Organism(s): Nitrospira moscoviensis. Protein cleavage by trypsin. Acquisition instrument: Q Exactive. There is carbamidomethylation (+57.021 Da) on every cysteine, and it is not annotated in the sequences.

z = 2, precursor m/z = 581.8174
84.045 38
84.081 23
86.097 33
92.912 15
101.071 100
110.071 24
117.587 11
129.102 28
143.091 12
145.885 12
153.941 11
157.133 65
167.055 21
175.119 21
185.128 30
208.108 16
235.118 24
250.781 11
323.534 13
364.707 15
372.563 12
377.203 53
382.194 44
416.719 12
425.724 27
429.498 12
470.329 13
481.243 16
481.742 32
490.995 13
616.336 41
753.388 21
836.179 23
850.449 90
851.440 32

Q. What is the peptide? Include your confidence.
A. AIQPHGAAIER, probability 0.99

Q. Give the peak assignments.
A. 84.045: E-H2O immonium, 86.097: L/I immonium, 101.071: Q immonium, 110.071: H immonium, 157.133: a2, 175.119: y1, 185.128: b2, 235.118: int(PH), 377.203: y7++, 416.719: y8-H2O++, 425.724: y8++, 481.243: y9-NH3++, 616.336: y6, 753.388: y7, 850.449: y8

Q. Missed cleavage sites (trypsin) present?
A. No missed sites.

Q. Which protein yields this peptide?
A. ornithine cyclodeaminase (NITMOv2_0476, A0A0K2G8K6), residues 69 to 79.